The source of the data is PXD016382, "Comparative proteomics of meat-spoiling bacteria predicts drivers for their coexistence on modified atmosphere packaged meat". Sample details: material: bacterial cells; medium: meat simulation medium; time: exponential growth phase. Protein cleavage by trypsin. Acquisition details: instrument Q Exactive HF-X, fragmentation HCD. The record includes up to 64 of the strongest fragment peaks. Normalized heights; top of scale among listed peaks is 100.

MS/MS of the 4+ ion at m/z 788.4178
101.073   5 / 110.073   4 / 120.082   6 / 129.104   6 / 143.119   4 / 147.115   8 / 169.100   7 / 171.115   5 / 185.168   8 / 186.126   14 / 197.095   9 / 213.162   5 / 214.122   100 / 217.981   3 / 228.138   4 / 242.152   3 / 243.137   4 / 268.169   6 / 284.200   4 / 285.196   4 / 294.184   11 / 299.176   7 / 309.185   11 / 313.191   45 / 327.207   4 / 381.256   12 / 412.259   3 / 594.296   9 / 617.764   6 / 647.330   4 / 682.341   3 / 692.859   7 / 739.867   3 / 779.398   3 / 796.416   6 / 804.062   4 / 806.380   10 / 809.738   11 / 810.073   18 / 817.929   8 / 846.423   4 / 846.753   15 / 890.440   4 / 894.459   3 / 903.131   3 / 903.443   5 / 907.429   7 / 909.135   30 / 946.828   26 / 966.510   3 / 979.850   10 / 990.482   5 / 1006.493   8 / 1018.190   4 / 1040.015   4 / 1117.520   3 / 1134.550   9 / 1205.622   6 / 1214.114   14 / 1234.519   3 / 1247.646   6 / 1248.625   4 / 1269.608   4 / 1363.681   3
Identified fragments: 147.115 -> y1+ +K | 294.184 -> y2+ +F | 594.296 -> y5+ +NGE | 806.380 -> y7+ +PD | 907.429 -> y8+ +T | 1006.493 -> y9+ +V | 1134.550 -> y10+ +Q | 1247.646 -> y11+ +L | 692.859 -> y12++ +H | 817.929 -> y14++ +HL | 990.482 -> y17++ +ETD | 1040.015 -> y18++ +V | 1214.114 -> y21++ +PNH | 809.738 -> y21+++ | 909.135 -> y24+++ +GIQ | 946.828 -> y25+++ +I | 979.850 -> y26+++ +V | 214.122 -> b2+ +VN | 313.191 -> b3+ +V | 129.104 -> y1-H2O+ | 1117.520 -> y10-NH3+ | 1269.608 -> y22-NH3++ | 197.095 -> b2-NH3+ | 186.126 -> a2+ | 285.196 -> a3+ | 143.119 -> int. IG-CO | 171.115 -> int. IG | 185.168 -> int. VI-CO | 213.162 -> int. VI | 228.138 -> int. QV | 242.152 -> int. IQ | 284.200 -> int. IGI | 299.176 -> int. GIQ | 327.207 -> int. NVI | 412.259 -> int. IGIQ | 101.073 -> imm(Q) | 110.073 -> imm(H) | 120.082 -> imm(F) | 810.073 -> y21+++ isotope
Best hit: VNVIGIQPNHVETDHLHLQVTPDNGEFK
P(correct): 0.99
Runners-up: none
Modified residues: none
Calculated mass: 3149.5894 Da
Intensity explained: 77%
Cleavages seen: 16 of 27
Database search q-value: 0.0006
Observed mass: 3149.642 Da
Order not fixed by the main ion series: V1-N2, G5-Q7, P8-H10, E12-D14, H15-L16, P22-D23, N24-E26